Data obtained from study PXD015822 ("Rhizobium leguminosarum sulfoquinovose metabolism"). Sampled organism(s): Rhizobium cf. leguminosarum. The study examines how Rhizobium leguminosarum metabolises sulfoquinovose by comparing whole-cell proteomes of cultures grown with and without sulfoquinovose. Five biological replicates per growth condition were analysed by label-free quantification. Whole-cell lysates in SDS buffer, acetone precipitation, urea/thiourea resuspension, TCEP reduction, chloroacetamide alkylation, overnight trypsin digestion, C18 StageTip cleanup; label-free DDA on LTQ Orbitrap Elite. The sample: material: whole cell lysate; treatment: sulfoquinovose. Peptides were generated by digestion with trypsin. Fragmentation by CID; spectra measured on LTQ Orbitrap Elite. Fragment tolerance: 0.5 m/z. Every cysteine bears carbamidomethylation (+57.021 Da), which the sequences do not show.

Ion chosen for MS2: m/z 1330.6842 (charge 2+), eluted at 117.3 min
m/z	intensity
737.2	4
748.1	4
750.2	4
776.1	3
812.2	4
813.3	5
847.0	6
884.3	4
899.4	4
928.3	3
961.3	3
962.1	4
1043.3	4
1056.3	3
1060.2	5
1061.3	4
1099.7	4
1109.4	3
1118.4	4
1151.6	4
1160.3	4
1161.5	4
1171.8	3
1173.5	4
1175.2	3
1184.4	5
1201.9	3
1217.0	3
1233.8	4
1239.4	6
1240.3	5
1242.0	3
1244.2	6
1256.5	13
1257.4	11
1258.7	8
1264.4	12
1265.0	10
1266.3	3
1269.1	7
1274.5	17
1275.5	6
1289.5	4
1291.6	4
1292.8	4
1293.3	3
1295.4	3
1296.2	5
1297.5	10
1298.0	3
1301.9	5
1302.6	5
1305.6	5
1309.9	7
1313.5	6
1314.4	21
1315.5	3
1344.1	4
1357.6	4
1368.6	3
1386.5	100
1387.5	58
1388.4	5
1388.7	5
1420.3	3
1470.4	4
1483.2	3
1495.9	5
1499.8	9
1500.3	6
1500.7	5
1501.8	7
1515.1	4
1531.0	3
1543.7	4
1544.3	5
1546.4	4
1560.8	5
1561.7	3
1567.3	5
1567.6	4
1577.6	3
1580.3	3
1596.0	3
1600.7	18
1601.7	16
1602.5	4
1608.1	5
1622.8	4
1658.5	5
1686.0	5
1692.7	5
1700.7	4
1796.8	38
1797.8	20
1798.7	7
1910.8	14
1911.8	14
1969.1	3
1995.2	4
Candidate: FESGMVVNPVTIGPDATLADALALMK
Chance of being right: 0.90
Elemental formula: C118H194N28O37S2; Precursor mass error: -2.4 ppm; Explained intensity: 51%; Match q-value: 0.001; From protein: Inosine-5'-monophosphate dehydrogenase (guaB, A0A7Y2RC32); Precursor neutral mass: 2659.354 Da
Labelled peaks: {"y14": 1386.5, "y15": 1499.8, "y16": 1600.7, "y18": 1796.8, "y19": 1910.8, "b7": 750.2, "b9": 961.3, "b11": 1161.5, "b12": 1274.5, "b15": 1543.7, "y9-NH3": 928.3, "y14-H2O": 1368.6, "b10-NH3": 1043.3, "b12-H2O": 1256.5, "b13-H2O": 1313.5, "b13-NH3": 1314.4, "b12 iso1": 1275.5, "b13-NH3 iso1": 1315.5, "y14 iso1": 1387.5, "y16 iso1": 1601.7, "y18 iso1": 1797.8, "y19 iso1": 1911.8}